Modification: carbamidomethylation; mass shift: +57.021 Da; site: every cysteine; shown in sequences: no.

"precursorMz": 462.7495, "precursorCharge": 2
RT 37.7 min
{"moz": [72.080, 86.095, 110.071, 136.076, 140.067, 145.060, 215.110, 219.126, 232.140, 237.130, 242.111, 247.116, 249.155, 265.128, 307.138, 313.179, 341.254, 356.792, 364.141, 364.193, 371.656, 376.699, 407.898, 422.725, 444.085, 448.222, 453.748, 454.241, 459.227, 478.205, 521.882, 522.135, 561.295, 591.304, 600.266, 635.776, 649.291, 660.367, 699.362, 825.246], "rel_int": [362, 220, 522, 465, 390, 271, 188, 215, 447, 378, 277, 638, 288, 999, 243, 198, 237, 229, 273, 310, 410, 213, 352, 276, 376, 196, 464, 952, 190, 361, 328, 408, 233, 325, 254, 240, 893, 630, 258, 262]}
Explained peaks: 232.140 is y2 +GR | 448.222 is y4 +TD | 561.295 is y5 +L | 660.367 is y6 +V | 265.128 is b2 +(fo)-VH | 364.193 is b3 +V | 215.110 is y2-NH3 | 247.116 is b2-H2O | 237.130 is a2 | 453.748 is parent-H2O^2+ | 454.241 is parent-NH3^2+ | 72.080 is imm V | 86.095 is imm L/I | 110.071 is imm H
Top candidate: (fo)-VHVLTDGR - probable
Mods: formylation on the N-terminus
Calculated monoisotopic mass: 923.4825 Da
Backbone bonds with an ion: 4 of 7
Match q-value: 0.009
Source protein: 2,3-bisphosphoglycerate-independent phosphoglycerate mutase (L484_022764, W9SCE4)
Position in protein: 163-170
Residues whose order the peaks leave open: V1-H2, T5-D6, G7-R8

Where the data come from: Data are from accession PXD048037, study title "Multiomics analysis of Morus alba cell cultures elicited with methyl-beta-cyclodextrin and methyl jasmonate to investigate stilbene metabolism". Derived from Morus alba. Recorded for this sample: material: suspension culture cells; extract: total protein, phenol extraction, tryptic digest. Proteolysis was carried out with trypsin. Instrument used: 6550 iFunnel Q-TOF LC/MS. Fragmentation used: CID.